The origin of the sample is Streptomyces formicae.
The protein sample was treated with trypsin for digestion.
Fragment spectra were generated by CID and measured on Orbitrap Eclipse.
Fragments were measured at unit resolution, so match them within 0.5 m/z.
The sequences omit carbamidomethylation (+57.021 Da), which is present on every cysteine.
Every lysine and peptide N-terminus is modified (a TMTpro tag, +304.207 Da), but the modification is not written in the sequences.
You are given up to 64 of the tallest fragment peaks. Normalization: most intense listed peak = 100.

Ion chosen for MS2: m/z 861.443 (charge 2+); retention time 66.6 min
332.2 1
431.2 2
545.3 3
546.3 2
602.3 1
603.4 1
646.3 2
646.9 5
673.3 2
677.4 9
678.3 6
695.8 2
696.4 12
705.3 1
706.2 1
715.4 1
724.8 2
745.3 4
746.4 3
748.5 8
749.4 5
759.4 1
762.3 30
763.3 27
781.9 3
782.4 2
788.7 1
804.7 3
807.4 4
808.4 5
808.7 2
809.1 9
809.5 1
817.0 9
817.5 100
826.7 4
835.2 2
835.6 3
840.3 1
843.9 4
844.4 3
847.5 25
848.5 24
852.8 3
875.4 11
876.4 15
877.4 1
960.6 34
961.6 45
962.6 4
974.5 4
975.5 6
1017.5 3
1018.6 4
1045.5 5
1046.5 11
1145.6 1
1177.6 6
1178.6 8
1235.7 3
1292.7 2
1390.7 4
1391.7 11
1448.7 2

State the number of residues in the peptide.
It has 16 residues.

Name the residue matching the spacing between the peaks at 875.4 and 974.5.
Gap 99.1: valine (V), residue mass 99.1.

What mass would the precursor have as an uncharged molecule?
Applying (m/z − 1.00728) × 2 yields 1720.871 Da.

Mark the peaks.
545.3: y7+, 762.3: y9+ +GC, 875.4: y10+ +I, 974.5: y11+ +V, 1045.5: y12+ +A, 677.4: b4+, 748.5: b5+ +A, 847.5: b6+ +V, 960.6: b7+ +I, 1017.5: b8+ +G, 1177.6: b9+ +C, 1390.7: b12+ +GGV, 745.3: y9-NH3+, 749.4: b5+ iso1

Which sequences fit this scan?
GDTVAVIGCGGVGNAA
Estimated probability: 0.99